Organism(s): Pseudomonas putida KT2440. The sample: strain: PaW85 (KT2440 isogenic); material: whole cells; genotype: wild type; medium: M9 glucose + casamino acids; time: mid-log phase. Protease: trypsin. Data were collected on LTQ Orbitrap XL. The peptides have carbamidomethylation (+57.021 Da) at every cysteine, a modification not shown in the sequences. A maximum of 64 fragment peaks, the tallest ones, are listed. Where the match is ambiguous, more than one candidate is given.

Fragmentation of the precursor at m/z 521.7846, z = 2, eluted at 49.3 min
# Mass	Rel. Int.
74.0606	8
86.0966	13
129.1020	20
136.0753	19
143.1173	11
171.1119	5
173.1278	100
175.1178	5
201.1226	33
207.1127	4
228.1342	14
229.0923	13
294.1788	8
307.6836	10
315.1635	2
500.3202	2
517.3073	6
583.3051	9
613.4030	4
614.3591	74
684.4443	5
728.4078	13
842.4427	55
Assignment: TVNNPGALTR
Confidence: 0.99
Lower-ranked matches: none in contention
PTMs: none | Formula: C43H75N15O15 | Calculated monoisotopic mass: 1041.5567 Da | Intensity explained: 76% | Bonds covered: 5 of 9 | Order not shown by the fragments: T1-V2, G6-T9
Matched peaks: a2+ (173.1278) | y6+ (614.3591) | y8+ (842.4427) | b2+ (201.1226) | y7+ (728.4078) | imm. L/I (86.0966) | int NN (229.0923) | y6++ (307.6836) | a1+ (74.0606) | y5+ (517.3073) | y1+ (175.1178) | b3+ (315.1635)